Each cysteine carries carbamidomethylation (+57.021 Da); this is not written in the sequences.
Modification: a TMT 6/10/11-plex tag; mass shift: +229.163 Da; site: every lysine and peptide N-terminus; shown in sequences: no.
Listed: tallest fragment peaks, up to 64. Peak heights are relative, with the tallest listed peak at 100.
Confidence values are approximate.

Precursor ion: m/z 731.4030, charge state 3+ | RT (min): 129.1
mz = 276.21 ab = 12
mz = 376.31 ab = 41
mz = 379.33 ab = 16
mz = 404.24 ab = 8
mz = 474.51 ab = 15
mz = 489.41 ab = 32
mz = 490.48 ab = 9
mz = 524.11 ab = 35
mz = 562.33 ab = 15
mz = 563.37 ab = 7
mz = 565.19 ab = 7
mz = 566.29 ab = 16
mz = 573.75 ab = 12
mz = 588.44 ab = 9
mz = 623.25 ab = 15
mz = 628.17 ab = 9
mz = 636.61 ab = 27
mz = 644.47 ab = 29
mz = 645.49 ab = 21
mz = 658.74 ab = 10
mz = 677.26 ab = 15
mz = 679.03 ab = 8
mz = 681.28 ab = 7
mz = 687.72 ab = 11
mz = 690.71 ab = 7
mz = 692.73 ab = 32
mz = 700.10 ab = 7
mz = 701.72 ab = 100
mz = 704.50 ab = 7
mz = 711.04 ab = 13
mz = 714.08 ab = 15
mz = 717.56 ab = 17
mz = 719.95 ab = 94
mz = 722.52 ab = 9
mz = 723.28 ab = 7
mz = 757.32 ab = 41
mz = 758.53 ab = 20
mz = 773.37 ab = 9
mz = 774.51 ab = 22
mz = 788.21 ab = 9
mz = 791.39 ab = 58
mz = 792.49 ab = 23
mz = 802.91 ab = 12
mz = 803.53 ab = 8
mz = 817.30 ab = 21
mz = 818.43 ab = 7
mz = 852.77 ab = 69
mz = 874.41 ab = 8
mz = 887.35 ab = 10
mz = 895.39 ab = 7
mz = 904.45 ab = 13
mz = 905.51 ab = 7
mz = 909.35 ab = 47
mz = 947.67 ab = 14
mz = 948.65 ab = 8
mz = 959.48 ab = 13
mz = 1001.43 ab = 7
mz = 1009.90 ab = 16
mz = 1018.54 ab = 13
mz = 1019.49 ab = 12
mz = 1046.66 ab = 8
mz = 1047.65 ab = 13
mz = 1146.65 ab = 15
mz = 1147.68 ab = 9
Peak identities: 276.21 y(2)+ | 404.24 y(3)+ | 562.33 y(5)+ | 677.26 y(6)+ | 791.39 y(7)+ | 904.45 y(8)+ | 1018.54 y(9)+ | 1146.65 y(10)+ | 573.75 y(10)++ | 623.25 y(11)++ | 644.47 b(4)+ | 947.67 b(6)+ | 1046.66 b(7)+ | 701.72 b(10)++ | 1009.90 b(16)++ | 773.37 y(7)-H2O+ | 692.73 b(10)-H2O++ | 563.37 y(5)+ iso1 | 792.49 y(7)+ iso1 | 905.51 y(8)+ iso1 | 948.65 b(6)+ iso1 | 1147.68 y(10)+ iso1
Possible identities:
* VTTLLW(kyn)VQNINDGTQTR 90%
Theoretical neutral mass: 2191.1800 Da | Error: +3.3 ppm | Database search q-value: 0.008 | Protein match: Dipeptidyl-peptidase 4 (PAPYR_119, A0ABQ8UZB7) | Measured neutral mass: 2191.187 Da | Stretches of unproven order: V1-L4, L5-W6, G13-T14

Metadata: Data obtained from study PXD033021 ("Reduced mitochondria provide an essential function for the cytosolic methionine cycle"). Sample source (organism): Paratrimastix pyriformis. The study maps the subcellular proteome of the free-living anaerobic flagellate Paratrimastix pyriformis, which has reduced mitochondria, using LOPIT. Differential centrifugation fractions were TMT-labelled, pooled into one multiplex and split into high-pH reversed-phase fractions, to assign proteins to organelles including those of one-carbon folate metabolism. The sample: material: cells; tmt channels: differential centrifugation subcellular fractions (LOPIT). Cleaved with trypsin. Fragment spectra were generated by CID and measured on Orbitrap Fusion. The fragment scans are low resolution (about ±0.5 m/z).